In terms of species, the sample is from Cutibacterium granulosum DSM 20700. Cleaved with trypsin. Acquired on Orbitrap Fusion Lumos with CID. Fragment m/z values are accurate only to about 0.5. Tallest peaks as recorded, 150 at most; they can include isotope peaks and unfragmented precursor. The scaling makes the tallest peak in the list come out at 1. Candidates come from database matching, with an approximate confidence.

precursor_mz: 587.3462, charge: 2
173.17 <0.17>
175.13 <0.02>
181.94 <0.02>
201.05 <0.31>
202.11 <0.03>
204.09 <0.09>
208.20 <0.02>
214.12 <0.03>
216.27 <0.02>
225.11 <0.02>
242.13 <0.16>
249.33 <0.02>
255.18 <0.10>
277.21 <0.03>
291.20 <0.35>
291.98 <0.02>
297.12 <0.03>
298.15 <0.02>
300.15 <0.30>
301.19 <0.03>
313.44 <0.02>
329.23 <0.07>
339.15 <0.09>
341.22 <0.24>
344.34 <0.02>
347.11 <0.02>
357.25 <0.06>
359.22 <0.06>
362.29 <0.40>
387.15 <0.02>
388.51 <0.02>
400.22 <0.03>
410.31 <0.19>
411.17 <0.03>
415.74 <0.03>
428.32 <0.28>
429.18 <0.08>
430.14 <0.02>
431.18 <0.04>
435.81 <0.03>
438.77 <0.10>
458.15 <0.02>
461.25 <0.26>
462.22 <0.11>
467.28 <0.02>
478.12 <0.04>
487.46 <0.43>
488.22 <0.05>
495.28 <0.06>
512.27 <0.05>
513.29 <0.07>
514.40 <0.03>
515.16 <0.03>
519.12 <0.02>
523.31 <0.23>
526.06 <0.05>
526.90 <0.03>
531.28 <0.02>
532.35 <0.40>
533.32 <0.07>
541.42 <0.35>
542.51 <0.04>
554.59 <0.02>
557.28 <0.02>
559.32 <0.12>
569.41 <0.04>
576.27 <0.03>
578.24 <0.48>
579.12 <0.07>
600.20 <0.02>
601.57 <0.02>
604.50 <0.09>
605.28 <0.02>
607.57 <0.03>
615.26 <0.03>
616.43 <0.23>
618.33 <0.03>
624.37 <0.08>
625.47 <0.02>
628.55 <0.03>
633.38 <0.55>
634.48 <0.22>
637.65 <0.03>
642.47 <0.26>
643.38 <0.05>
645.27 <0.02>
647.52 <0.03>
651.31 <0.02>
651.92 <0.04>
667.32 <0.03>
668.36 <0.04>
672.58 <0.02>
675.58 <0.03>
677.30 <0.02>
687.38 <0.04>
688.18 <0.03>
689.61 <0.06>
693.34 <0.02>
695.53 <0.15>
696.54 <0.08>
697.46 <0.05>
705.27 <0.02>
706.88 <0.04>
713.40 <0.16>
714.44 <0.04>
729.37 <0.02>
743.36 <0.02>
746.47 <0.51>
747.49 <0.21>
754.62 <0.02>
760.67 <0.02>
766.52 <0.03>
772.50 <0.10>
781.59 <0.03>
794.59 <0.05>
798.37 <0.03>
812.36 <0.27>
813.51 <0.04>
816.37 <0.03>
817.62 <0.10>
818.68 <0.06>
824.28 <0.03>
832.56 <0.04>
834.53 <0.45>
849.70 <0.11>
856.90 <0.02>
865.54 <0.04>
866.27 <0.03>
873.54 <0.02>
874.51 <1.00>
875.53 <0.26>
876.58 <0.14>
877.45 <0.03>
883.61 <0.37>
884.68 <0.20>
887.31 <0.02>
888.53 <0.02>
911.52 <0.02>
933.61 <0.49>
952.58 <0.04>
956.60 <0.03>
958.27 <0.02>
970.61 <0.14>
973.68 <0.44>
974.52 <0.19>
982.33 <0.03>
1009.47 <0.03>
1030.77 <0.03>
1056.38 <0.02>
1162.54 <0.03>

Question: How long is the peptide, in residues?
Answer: The peptide has 13 residues.

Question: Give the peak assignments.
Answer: 173.17 [a2] | 201.05 [b2] | 204.09 [y2] | 291.20 [y3] | 300.15 [b3] | 329.23 [a4] | 339.15 [b4-18] | 357.25 [b4] | 362.29 [y4] | 410.31 [b5-18] | 411.17 [b5-18 M+1] | 428.32 [b5] | 429.18 [b5 M+1] | 461.25 [y5] | 462.22 [y5 M+1] | 487.46 [y11(2+)] | 523.31 [b6-18] | 532.35 [y6] | 533.32 [y6 M+1] | 541.42 [b6] | 542.51 [b6 M+1] | 578.24 [precursor-18(2+)] | 616.43 [y7-17] | 624.37 [b7-18] | 625.47 [b7-18 M+1] | 633.38 [y7] | 634.48 [y7 M+1] | 642.47 [b7] | 643.38 [b7 M+1] | 695.53 [b8-18] | 696.54 [b8-18 M+1] | 713.40 [b8] | 714.44 [b8 M+1] | 746.47 [y8] | 747.49 [y8 M+1] | 794.59 [b9-18] | 817.62 [y9] | 818.68 [y9 M+1] | 865.54 [b10-18] | 874.51 [y10] | 875.53 [y10 M+1] | 883.61 [b10] | 884.68 [b10 M+1] | 952.58 [b11-18] | 956.60 [y11-17] | 970.61 [b11] | 973.68 [y11] | 974.52 [y11 M+1]

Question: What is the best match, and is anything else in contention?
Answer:
- SLVGALTAVASGK [0.99]

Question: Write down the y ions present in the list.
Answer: y2, y3, y4, y5, y6, y7, y8, y9, y10 and y11.

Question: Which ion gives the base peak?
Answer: m/z 874.51 is labelled y10, which refers to the last 10 residues (GALTAVASGK), charge 1+.

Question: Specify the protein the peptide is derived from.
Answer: tRNA pseudouridine synthase A (truA, U1ETH1), residues 270 to 282.